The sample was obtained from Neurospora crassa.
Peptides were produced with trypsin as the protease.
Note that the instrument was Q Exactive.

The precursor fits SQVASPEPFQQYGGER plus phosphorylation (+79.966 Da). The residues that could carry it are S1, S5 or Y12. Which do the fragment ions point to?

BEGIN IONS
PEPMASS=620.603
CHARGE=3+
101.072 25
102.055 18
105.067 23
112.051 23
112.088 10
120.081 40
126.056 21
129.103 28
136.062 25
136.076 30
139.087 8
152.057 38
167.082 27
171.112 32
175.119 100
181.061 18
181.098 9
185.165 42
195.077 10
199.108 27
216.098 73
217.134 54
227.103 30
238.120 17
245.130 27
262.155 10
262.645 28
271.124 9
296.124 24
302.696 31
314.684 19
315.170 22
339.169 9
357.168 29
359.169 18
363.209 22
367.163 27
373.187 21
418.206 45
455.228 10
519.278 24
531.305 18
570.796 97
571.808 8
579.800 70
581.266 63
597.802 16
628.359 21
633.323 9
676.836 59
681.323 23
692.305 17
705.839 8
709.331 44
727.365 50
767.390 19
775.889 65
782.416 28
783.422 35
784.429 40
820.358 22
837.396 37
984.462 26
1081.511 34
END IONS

Judged by b2 at 216.098 and b3 at 315.170, the fit is to S5 and not to S1. The fragment evidence, y5 at 581.266, y6 at 709.331 and y7 at 837.396, agrees with S5 but not with Y12. SQVAS(ph)PEPFQQYGGER, with S5 as the site.

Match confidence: 99%
Ion assignments: 175.119 y1, 216.098 b2, 581.266 y5, 418.206 y4, 709.331 y6, 120.081 imm F, 837.396 y7, 1081.511 y9, 136.076 imm Y, 984.462 y8, 101.072 imm Q, 681.323 b7-H3PO4, 820.358 y7-NH3, 315.170 b3, 373.187 int(PFQ), 102.055 imm E, 692.305 y6-NH3, 112.088 imm R-NH3, 455.228 b5-H3PO4, 181.098 y3++